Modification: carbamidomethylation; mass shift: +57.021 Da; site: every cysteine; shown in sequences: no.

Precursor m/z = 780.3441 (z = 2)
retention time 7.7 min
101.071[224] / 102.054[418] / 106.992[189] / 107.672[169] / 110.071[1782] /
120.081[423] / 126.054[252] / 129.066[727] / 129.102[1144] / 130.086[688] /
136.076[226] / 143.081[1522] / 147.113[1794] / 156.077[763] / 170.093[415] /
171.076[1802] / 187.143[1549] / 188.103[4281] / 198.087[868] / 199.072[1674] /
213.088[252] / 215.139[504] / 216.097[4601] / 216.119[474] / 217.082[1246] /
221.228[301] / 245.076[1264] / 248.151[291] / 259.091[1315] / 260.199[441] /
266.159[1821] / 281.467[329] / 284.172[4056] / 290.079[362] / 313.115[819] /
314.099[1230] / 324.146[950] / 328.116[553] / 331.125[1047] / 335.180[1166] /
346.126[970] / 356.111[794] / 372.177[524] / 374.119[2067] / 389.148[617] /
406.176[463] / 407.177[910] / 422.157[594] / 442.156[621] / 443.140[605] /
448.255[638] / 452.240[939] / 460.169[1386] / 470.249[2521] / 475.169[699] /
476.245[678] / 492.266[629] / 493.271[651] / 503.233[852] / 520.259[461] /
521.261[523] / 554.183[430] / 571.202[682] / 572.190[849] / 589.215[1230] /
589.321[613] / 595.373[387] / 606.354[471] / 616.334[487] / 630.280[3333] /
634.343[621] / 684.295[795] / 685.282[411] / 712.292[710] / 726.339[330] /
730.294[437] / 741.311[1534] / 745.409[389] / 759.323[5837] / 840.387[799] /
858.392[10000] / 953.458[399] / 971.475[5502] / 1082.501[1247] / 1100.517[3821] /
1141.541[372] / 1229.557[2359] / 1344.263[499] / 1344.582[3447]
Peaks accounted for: y1 +K 147.113 | y2 +H 284.172 | y3 +W 470.249 | y4 +C 630.280 | y5 +E 759.323 | y6 +V 858.392 | y7 +I 971.475 | y8 +E 1100.517 | y9 +E 1229.557 | y10 +D 1344.582 | b2 +NT 216.097 | b3 +D 331.125 | b4 +E 460.169 | b5 +E 589.215 | y1-H2O 129.102 | y1-NH3 130.086 | y2-H2O 266.159 | y3-H2O 452.240 | y5-H2O 741.311 | y6-H2O 840.387 | y7-H2O 953.458 | y8-H2O 1082.501 | b2-H2O 198.087 | b2-NH3 199.072 | b3-H2O 313.115 | b3-NH3 314.099 | b4-H2O 442.156 | b4-NH3 443.140 | b5-H2O 571.202 | a2 188.103 | int(TD) 217.082 | int(DE) 245.076 | int(EE) 259.091 | int(EC) 290.079 | int(WH) 324.146 | int(TDE) 346.126 | int(DEE-H2O) 356.111 | int(EEI) 372.177 | int(DEE) 374.119 | int(VEC) 389.148 | int(TDEE) 475.169 | immonium E 102.054 | immonium H 110.071
Candidate peptides:
1) NTDEEIVECWHK | firm
PTMs: only the fixed ones | Chemical formula: C66H98N18O24S | Calculated monoisotopic mass: 1558.6722 Da | Backbone bonds with an ion: 10 of 11 | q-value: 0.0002 | Stretches of unproven order: N1-T2

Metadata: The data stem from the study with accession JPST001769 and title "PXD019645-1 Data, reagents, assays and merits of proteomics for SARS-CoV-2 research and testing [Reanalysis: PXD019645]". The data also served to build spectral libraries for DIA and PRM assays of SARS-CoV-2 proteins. The enzyme used for digestion was trypsin. Source instrument: Orbitrap Fusion Lumos.